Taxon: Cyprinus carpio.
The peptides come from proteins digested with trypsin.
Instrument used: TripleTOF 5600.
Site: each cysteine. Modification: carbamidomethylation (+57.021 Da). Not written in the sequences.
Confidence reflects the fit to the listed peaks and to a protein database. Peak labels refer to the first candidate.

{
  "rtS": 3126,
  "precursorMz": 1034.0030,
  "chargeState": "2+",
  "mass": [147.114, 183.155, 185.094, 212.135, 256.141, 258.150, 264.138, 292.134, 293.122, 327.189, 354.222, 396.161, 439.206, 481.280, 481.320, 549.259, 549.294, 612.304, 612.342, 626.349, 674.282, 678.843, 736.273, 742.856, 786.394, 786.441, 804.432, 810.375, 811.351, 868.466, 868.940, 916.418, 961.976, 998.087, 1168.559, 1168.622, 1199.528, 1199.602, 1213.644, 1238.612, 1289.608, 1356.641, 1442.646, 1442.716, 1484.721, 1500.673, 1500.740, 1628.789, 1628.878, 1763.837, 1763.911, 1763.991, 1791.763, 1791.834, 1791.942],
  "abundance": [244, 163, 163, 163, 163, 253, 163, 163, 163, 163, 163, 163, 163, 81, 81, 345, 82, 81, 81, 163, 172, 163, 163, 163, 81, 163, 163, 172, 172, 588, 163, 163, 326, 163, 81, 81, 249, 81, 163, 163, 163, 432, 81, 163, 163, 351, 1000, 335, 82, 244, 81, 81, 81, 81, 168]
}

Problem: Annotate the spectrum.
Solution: 147.114 [y1+ +K], 916.418 [y7+], 1199.528 [y9+ +PW], 1442.646 [y11+ +SR], 961.976 [y16++], 868.466 [b9+], 1238.612 [b12+ +PWS], 1500.740 [b14+ +FD], 1628.789 [b15+ +Q], 1791.834 [b16+ +Y], 258.150 [y2-H2O+], 549.259 [y4-H2O+], 811.351 [y6-H2O+], 481.280 [int PGNIV]

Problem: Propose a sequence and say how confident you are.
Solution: GSPGNIVSRPWSFDQYEK (confident, 99%)

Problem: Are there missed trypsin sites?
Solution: None present.

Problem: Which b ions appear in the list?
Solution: b9, b12, b14, b15 and b16.

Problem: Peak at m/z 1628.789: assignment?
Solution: The peak at m/z 1628.789 is the ion b15+, which here means the first 15 residues (GSPGNIVSRPWSFDQ), charge 1+.